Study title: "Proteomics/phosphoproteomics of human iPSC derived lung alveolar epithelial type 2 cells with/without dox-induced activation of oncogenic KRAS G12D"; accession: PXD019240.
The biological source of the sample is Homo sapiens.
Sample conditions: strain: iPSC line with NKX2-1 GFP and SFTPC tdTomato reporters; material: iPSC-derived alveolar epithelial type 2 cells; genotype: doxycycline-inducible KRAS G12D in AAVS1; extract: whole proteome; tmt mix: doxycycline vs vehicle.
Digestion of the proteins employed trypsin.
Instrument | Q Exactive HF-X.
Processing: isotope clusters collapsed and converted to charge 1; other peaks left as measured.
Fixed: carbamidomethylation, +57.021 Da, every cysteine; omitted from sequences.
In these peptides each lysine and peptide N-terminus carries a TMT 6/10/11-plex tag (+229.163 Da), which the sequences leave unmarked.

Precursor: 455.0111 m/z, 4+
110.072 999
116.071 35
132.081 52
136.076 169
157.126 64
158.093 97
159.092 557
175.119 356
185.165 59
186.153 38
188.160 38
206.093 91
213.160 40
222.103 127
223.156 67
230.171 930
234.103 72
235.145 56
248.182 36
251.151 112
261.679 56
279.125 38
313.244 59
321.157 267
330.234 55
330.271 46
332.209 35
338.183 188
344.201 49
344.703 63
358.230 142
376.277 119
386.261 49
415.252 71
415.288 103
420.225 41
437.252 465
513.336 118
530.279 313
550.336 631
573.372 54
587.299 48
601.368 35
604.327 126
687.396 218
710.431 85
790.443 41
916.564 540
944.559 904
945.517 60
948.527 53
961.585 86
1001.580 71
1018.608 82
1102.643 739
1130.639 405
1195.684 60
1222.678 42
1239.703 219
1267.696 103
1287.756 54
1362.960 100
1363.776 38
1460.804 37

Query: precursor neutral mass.
(m/z − 1.00728) × 4 = 1816.015 Da.

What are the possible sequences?
QGDGKWHLVYR
ID confidence: confident

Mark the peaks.
immonium H	110.072
immonium Y	136.076
y_1-NH3	158.093
immonium W	159.092
y_1	175.119
int LV-CO	185.165
int LV	213.160
int HL-CO	223.156
intact tag	230.171
int HL	251.151
y_2-NH3	321.157
a_1	330.234
y_2	338.183
y_5^2	344.201
b_1	358.230
b_2	415.252
int GK	415.288
y_3-NH3	420.225
y_3	437.252
b_3	530.279
y_4	550.336
b_4	587.299
int GKW	601.368
y_5	687.396
a_5	916.564
b_5	944.559
a_6	1102.643
b_6	1130.639
a_7	1239.703
b_7	1267.696
y_8	1287.756

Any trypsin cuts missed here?
The sequence shows 1: after K5.